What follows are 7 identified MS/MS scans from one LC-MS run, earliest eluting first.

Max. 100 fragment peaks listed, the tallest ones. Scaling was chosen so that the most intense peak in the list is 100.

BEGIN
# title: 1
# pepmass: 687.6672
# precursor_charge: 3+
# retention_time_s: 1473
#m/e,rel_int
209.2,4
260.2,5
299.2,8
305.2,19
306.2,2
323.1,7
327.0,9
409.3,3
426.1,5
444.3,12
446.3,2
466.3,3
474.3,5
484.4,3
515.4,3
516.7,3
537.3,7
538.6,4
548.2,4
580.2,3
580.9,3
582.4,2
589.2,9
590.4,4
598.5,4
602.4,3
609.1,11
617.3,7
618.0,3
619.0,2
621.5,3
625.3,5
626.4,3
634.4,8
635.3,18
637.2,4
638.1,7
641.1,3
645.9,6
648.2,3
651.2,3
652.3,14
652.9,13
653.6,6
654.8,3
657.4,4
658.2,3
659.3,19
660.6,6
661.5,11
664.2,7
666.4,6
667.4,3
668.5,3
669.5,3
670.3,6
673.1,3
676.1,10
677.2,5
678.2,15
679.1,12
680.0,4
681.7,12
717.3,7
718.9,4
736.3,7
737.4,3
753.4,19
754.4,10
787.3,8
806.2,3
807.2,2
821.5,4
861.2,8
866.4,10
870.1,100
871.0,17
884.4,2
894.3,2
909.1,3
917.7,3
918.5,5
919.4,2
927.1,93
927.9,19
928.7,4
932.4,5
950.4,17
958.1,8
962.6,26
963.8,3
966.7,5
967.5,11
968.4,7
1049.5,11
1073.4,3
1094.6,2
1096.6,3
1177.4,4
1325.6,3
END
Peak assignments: 466.3 = y3 +YRK, 537.3 = y4 +A, 666.4 = y5 +E, 753.4 = y6 +S, 866.4 = y7 +I, 967.5 = y8 +T, 1096.6 = y9 +E, 1325.6 = y12 +ASA, 821.5 = y15++ +C[Carbamidomethyl]GV, 870.1 = y16++ +P, 927.1 = y17++ +N, 962.6 = y18++ +A, 209.2 = b2 +HA, 323.1 = b3 +N, 580.2 = b5 +PC[Carbamidomethyl], 637.2 = b6 +G, 894.3 = b9 +VAS, 1094.6 = b11 +AE, 950.4 = y8-NH3, 305.2 = b3-H2O, 589.2 = b12-H2O++, 609.1 = a6, 681.7 = precursor-H2O+++, 667.4 = y5 M+1, 754.4 = y6 M+1, 968.4 = y8 M+1
Interpretation: HANPC[Carbamidomethyl]GVASAETISEAYRK [confident, 99%]
Mods: carbamidomethylation on C5
Monoisotopic mass: 2059.9745 Da
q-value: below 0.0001

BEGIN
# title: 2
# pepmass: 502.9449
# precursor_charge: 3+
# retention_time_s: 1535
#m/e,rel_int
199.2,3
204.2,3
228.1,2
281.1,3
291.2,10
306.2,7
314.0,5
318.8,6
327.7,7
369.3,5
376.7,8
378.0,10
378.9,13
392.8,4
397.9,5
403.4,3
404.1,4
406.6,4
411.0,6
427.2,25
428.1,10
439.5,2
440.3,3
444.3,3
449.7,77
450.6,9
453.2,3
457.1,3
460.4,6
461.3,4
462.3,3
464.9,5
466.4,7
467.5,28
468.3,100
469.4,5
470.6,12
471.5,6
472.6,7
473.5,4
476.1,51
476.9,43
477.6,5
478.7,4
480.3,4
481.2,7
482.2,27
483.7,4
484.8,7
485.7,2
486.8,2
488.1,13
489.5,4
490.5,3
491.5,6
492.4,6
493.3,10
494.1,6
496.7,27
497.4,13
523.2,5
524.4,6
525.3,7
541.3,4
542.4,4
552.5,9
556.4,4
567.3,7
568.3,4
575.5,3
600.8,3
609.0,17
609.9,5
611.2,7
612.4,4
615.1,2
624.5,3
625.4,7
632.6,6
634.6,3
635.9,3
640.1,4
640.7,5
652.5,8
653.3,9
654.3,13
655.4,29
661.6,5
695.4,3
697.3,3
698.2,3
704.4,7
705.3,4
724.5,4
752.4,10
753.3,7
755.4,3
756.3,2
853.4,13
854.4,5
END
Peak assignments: 204.2 = y2 +GK, 291.2 = y3 +S, 404.1 = y4 +L, 567.3 = y5 +Y, 695.4 = y6 +Q, 752.4 = y7 +G, 853.4 = y8 +T, 427.2 = y8++, 228.1 = b2 +KV, 541.3 = b5 +PES, 654.3 = b6 +I, 755.4 = b7 +T, 378.0 = b7++, 470.6 = b9++ +GQ, 552.5 = b10++ +Y, 609.0 = b11++ +L, 652.5 = b12++ +S, 854.4 = y8 M+1
Interpretation: KVPESITGQYLSGK [confident, 98%]
Mods: none
Monoisotopic mass: 1505.8090 Da
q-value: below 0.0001

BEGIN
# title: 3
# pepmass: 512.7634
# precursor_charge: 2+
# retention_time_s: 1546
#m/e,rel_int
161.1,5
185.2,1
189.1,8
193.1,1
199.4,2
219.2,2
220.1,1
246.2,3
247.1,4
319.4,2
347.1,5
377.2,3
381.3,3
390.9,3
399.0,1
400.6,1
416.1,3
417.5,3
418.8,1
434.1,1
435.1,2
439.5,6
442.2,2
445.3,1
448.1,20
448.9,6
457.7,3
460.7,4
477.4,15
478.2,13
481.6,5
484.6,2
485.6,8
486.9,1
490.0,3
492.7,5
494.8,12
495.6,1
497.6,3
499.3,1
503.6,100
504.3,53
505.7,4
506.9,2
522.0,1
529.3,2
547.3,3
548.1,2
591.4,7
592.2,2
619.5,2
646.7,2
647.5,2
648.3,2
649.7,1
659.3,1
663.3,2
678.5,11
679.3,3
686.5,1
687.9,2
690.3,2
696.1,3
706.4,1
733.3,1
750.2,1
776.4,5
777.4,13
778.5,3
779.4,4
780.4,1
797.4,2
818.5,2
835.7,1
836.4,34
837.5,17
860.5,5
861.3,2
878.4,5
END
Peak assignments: 246.2 = y2 +VK, 377.2 = y3 +M, 478.2 = y4 +T, 591.4 = y5 +I, 678.5 = y6 +S, 836.4 = y8 +GT, 189.1 = b2 +GM, 347.1 = b4 +GT, 547.3 = b6 +SI, 648.3 = b7 +T, 878.4 = b9 +MV, 416.1 = b5-H2O, 529.3 = b6-H2O, 860.5 = b9-H2O, 161.1 = a2, 503.6 = precursor-H2O++, 592.2 = y5 M+1, 679.3 = y6 M+1, 837.5 = y8 M+1, 861.3 = b9-H2O M+1
Interpretation: GMGTSITMVK [confident, 99%]
Mods: none
Monoisotopic mass: 1023.5093 Da
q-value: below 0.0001

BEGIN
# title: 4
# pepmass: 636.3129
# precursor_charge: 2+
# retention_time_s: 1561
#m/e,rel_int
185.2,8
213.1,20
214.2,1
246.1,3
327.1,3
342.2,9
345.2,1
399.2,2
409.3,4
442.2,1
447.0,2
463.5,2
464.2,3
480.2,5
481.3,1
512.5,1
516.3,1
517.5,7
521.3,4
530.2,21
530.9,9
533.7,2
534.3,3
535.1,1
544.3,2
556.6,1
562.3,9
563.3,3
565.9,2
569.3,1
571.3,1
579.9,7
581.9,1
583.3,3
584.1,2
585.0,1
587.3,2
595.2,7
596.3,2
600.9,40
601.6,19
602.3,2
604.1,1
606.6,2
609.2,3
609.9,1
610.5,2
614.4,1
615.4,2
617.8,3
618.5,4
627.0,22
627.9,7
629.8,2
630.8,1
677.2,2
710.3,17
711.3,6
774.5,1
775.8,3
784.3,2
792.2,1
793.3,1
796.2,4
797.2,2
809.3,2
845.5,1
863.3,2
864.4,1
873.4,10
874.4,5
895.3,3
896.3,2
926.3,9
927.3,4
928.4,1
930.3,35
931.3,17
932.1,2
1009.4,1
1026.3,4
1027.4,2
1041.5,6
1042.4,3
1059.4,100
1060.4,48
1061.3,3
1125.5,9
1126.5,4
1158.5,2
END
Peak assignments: 246.1 = y2 +VK, 409.3 = y3 +Y, 480.2 = y4 +A, 595.2 = y5 +D, 710.3 = y6 +D, 873.4 = y7 +Y, 930.3 = y8 +G, 1059.4 = y9 +E, 530.2 = y9++, 579.9 = y10++ +V, 213.1 = b2 +LV, 342.2 = b3 +E, 399.2 = b4 +G, 562.3 = b5 +Y, 677.2 = b6 +D, 1026.3 = b9 +DAY, 1125.5 = b10 +V, 1041.5 = y9-H2O, 185.2 = a2, 534.3 = a5, 627.0 = precursor-H2O++, 481.3 = y4 M+1, 563.3 = b5 M+1, 596.3 = y5 M+1, 711.3 = y6 M+1, 874.4 = y7 M+1, 931.3 = y8 M+1, 1027.4 = b9 M+1, 1060.4 = y9 M+1, 1126.5 = b10 M+1
Interpretation: LVEGYDDAYVK [confident, 99%]
Mods: none
Monoisotopic mass: 1270.6081 Da
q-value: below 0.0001

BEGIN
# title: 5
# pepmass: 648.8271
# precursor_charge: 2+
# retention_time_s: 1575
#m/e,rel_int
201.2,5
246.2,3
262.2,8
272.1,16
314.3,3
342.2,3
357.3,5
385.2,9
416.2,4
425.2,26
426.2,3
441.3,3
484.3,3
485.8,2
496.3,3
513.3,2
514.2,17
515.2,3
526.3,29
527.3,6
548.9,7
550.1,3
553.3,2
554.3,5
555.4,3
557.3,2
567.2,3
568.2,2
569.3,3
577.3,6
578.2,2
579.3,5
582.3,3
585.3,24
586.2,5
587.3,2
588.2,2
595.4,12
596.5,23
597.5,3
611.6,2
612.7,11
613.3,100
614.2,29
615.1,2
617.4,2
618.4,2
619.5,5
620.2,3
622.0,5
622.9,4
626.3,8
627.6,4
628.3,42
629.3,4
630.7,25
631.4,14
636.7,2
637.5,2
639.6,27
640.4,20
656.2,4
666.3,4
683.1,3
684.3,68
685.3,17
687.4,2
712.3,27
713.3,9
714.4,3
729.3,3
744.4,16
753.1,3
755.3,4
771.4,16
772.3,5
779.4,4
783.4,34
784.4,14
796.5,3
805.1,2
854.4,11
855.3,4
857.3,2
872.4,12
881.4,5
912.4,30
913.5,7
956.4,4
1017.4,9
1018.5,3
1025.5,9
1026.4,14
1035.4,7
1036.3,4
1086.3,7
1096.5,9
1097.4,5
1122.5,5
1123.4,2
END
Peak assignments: 262.2 = y2 +SR, 425.2 = y3 +Y, 526.3 = y4 +T, 613.3 = y5 +S, 712.3 = y6 +V, 783.4 = y7 +A, 912.4 = y8 +E, 1025.5 = y9 +L, 1096.5 = y10 +A, 201.2 = b2 +AE, 272.1 = b3 +A, 385.2 = b4 +L, 514.2 = b5 +E, 585.3 = b6 +A, 684.3 = b7 +V, 771.4 = b8 +S, 872.4 = b9 +T, 1035.4 = b10 +Y, 1122.5 = b11 +S, 496.3 = b5-H2O, 567.2 = b6-H2O, 666.3 = b7-H2O, 854.4 = b9-H2O, 1017.4 = b10-H2O, 639.6 = precursor-H2O++, 426.2 = y3 M+1, 515.2 = b5 M+1, 527.3 = y4 M+1, 586.2 = b6 M+1, 614.2 = y5 M+1, 685.3 = b7 M+1, 713.3 = y6 M+1, 772.3 = b8 M+1, 784.4 = y7 M+1, 855.3 = b9-H2O M+1, 913.5 = y8 M+1, 1018.5 = b10-H2O M+1, 1036.3 = b10 M+1, 1097.4 = y10 M+1, 1123.4 = b11 M+1
Interpretation: AEALEAVSTYSR [confident, 99%]
Mods: none
Monoisotopic mass: 1295.6357 Da
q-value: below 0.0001

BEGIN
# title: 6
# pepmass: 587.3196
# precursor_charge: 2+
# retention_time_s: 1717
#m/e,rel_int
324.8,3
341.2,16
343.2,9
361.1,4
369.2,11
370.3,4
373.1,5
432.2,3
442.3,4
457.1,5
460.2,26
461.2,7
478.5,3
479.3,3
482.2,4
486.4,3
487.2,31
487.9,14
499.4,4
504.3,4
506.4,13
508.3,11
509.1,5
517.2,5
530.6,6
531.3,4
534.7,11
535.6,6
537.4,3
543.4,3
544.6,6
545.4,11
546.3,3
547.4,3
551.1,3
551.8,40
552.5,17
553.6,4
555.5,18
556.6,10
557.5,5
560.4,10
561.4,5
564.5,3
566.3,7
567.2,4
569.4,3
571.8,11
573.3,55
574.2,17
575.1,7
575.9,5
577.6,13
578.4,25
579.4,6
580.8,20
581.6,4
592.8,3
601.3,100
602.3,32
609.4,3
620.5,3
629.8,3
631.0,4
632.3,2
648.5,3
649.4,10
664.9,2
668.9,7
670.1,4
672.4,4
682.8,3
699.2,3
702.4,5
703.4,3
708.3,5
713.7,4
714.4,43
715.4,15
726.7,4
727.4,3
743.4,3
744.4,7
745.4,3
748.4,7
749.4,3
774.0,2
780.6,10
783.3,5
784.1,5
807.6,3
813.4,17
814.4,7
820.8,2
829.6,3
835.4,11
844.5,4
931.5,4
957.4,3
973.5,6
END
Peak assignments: 504.3 = y4, 601.3 = y5 +P, 714.4 = y6 +I, 813.4 = y7 +V, 973.5 = y8 +C[Carbamidomethyl], 361.1 = b3 +ISC[Carbamidomethyl], 460.2 = b4 +V, 573.3 = b5 +I, 343.2 = b3-H2O, 442.3 = b4-H2O, 432.2 = a4, 487.2 = y8++ or y4-NH3, 578.4 = precursor-H2O++, 461.2 = b4 M+1, 574.2 = b5 M+1, 602.3 = y5 M+1, 715.4 = y6 M+1, 814.4 = y7 M+1
Interpretation: ISC[Carbamidomethyl]VIPSELR [confident, 99%]
Mods: carbamidomethylation on C3
Monoisotopic mass: 1172.6223 Da
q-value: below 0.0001

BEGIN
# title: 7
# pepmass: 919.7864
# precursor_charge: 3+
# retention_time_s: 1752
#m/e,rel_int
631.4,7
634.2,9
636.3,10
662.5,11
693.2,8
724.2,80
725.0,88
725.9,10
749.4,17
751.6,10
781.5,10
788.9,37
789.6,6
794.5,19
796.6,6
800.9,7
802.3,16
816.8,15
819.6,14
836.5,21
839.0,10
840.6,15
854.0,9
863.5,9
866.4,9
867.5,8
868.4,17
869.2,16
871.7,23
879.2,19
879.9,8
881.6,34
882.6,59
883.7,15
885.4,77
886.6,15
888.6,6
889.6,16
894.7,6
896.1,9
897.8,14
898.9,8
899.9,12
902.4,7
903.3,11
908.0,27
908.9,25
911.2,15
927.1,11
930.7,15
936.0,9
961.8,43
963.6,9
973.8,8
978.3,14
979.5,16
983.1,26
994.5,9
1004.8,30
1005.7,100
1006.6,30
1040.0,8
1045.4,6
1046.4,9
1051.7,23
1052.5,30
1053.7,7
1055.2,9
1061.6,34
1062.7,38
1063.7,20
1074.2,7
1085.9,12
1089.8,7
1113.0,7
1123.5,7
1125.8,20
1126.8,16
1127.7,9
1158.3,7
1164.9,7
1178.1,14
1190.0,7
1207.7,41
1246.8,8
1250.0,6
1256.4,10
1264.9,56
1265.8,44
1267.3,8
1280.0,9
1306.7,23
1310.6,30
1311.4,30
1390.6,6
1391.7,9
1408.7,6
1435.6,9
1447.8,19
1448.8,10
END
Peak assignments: 631.4 = y6, 794.5 = y7 +Y, 881.6 = y8 +S, 1051.7 = y10 +GI, 1447.8 = y14, 724.2 = y14++, 788.9 = y15++ +K, 839.0 = y16++ +T, 961.8 = y19++ +ASS, 1004.8 = y20++ +S, 1061.6 = y21++ +I, 1125.8 = y22++ +Q, 1264.9 = y24++ +DY, 636.3 = b5, 749.4 = b6 +I, 836.5 = b7 +S, 1310.6 = b12, 854.0 = b16++, 1250.0 = b24++, 889.6 = b8-H2O, 882.6 = y17++ or b17++, 994.5 = b9 or y9, 1311.4 = b12 M+1, 1448.8 = y14 M+1
Interpretation: TQDYQISASSTKPPMAGISYGAENLK [confident, 99%]
Mods: none
Monoisotopic mass: 2756.3327 Da
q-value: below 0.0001

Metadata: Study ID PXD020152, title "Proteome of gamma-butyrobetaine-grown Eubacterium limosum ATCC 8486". Organism of origin: Eubacterium limosum. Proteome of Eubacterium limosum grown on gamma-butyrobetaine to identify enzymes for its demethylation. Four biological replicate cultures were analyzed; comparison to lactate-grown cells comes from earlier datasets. Experimental condition: strain: ATCC 8486; genome: CP019962.1; material: cells; treatment: gamma-butyrobetaine as growth substrate; dose: 50 mM; medium: defined anaerobic low salt medium. Digested with trypsin. Data were collected on Orbitrap Fusion. The fragment scans are low resolution (about ±0.5 m/z).